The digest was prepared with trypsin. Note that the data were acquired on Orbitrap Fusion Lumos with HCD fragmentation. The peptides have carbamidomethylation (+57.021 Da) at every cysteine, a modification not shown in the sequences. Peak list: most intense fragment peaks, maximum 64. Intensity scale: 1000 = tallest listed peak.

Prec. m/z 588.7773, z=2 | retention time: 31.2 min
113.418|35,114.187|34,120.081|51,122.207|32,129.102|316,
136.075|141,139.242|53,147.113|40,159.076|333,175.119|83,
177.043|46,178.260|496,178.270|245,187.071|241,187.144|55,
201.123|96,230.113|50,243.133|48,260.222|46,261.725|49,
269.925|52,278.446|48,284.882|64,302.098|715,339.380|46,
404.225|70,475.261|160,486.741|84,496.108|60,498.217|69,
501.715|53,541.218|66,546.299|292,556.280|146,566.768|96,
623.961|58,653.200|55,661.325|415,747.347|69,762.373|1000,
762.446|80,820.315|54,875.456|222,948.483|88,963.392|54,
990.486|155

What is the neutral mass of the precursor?
By the relation M = (m/z − 1.00728) × 2, M is 1175.540 Da.

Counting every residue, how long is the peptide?
11 residues.

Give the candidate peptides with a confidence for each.
DADLTDAAQTR [99%]

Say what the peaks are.
- a2, 159.076
- y1, 175.119
- b2, 187.071
- QT internal, 230.113
- b3, 302.098
- y3, 404.225
- y4, 475.261
- y9-H2O++, 486.741
- b5-H2O, 498.217
- y5, 546.299
- y6, 661.325
- y7, 762.373
- y8, 875.456
- y9, 990.486

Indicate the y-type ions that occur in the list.
y1, y3, y4, y5, y6, y7, y8 and y9.

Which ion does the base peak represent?
Assignment for m/z 762.373: y7, i.e. the last 7 residues (TDAAQTR), charge 1+.

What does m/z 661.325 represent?
m/z 661.325 is identified as y6, representing the last 6 residues (DAAQTR), charge 1+.